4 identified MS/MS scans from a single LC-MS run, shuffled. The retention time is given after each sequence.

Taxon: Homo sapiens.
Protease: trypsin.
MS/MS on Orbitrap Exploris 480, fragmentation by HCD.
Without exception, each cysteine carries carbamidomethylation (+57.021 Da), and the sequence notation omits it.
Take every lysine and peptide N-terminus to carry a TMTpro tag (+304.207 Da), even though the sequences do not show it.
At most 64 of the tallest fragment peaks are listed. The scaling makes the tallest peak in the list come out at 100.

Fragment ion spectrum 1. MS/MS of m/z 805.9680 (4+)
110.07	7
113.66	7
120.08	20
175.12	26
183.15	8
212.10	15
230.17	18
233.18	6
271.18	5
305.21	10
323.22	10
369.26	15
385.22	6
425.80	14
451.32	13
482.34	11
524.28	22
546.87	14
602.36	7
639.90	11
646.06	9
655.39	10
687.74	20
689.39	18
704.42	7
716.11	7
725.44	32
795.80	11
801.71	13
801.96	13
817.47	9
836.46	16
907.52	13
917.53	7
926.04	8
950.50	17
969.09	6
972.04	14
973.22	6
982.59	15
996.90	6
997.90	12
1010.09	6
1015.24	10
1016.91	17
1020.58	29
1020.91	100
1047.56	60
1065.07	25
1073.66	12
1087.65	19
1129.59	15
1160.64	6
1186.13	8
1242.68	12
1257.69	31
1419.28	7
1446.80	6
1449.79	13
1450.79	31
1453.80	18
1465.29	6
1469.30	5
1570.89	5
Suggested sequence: KLLEGEESRISLPLPNFSSLNLR
Match probability: 99%
Fragment annotation: 120.08: imm F, 175.12: y1, 212.10: internal PN, 271.18: y2-NH3, 305.21: tag ion, 369.26: b1²⁺, 385.22: y3-NH3, 425.80: b2²⁺, 482.34: b3²⁺, 524.28: y9²⁺, 546.87: b4²⁺, 602.36: y5, 639.90: b6²⁺, 655.39: b12³⁺, 687.74: b13³⁺, 689.39: y6, 704.42: b7²⁺, 725.44: b14³⁺, 795.80: b16³⁺, 801.71: p-NH3⁴⁺, 801.96: p-NH3⁴⁺ iso1, 817.47: b9-NH3²⁺, 836.46: y7, 907.52: y16²⁺, 917.53: b11-NH3²⁺, 926.04: b11²⁺, 950.50: y8, 972.04: y17²⁺, 982.59: b12²⁺, 1047.56: y9, 1065.07: y19²⁺, 1087.65: b14²⁺, 1129.59: y20²⁺, 1160.64: y10, 1186.13: y21²⁺, 1242.68: y22²⁺, 1257.69: y11, 1570.89: y14
Eluted at 96.6 min

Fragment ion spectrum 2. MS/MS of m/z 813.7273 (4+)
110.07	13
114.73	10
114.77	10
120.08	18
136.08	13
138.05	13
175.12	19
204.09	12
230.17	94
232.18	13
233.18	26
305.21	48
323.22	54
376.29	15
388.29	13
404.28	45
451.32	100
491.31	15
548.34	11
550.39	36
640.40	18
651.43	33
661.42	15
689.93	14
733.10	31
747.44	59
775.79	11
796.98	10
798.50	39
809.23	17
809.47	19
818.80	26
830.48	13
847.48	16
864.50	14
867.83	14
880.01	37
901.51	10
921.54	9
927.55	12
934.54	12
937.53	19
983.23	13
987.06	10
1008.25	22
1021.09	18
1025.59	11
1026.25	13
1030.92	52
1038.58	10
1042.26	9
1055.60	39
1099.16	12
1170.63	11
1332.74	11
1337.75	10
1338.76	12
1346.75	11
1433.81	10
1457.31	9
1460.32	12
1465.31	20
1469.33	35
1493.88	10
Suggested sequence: VSGLGEKVDVGKDQEFTVK
Match probability: 99%
Fragment annotation: 120.08: imm F, 305.21: tag ion, 376.29: a1, 404.28: b1, 451.32: y1, 491.31: b2, 548.34: b3, 550.39: y2, 640.40: b7²⁺, 651.43: y3, 661.42: b4, 689.93: b8²⁺, 733.10: b13³⁺, 747.44: b9²⁺, 775.79: b14³⁺, 796.98: b10²⁺, 798.50: y4, 809.23: p-H2O⁴⁺, 809.47: p-NH3⁴⁺, 818.80: b15³⁺, 830.48: y9²⁺, 847.48: b6, 864.50: y15³⁺, 867.83: b16³⁺, 880.01: y10²⁺, 901.51: b17³⁺, 927.55: y5, 934.54: b18³⁺, 937.53: y11²⁺, 987.06: y12²⁺, 1038.58: y6-NH3, 1055.60: y6, 1099.16: b13²⁺, 1170.63: y7, 1493.88: b9
Eluted at 77.3 min

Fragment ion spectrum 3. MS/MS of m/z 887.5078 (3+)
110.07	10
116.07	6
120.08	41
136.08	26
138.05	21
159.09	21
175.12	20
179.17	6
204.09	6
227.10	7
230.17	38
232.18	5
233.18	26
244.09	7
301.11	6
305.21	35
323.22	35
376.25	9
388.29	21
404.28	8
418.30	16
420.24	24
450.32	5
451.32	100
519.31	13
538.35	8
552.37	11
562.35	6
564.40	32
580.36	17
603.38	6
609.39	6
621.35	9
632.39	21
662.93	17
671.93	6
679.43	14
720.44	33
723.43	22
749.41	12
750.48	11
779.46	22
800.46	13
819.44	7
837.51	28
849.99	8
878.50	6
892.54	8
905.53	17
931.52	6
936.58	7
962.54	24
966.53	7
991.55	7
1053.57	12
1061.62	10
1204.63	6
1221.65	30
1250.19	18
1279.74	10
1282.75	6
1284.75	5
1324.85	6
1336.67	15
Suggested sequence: DVLFLKDCVGPEVEK
Match probability: 99%
Fragment annotation: 120.08: imm F, 227.10: internal PE, 305.21: tag ion, 420.24: b1, 451.32: y1, 519.31: b2, 562.35: y2-H2O, 580.36: y2, 632.39: b3, 662.93: b6²⁺, 679.43: y3, 720.44: b7²⁺, 779.46: b4, 800.46: b8²⁺, 849.99: b9²⁺, 878.50: b10²⁺, 892.54: b5, 905.53: y5, 962.54: y6, 991.55: b12²⁺, 1061.62: y7, 1204.63: y8-NH3, 1221.65: y8, 1324.85: b6, 1336.67: y9
Eluted at 87.9 min

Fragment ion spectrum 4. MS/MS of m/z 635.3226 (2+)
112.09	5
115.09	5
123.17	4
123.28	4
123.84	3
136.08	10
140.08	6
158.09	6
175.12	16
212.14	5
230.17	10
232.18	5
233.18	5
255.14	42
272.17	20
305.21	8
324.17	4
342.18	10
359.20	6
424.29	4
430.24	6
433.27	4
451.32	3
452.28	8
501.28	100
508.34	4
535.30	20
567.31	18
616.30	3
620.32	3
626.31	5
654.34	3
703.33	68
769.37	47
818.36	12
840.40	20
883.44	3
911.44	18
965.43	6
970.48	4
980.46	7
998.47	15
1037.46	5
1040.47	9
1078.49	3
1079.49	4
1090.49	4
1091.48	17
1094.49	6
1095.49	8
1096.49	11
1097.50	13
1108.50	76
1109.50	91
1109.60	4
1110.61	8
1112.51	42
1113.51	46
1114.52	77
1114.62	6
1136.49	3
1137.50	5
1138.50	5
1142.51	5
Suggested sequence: FDSDAASPR
Match probability: 99%
Fragment annotation: 112.09: imm R-NH3, 158.09: y1-NH3, 175.12: y1, 255.14: y2-NH3, 272.17: y2, 305.21: tag ion, 342.18: y3-NH3, 359.20: y3, 424.29: a1, 430.24: y4, 452.28: b1, 501.28: y5, 567.31: b2, 616.30: y6, 626.31: p-H2O²⁺, 654.34: b3, 703.33: y7, 769.37: b4, 818.36: y8, 840.40: b5, 883.44: a6, 911.44: b6, 970.48: a7, 980.46: b7-H2O, 998.47: b7
Eluted at 39.2 min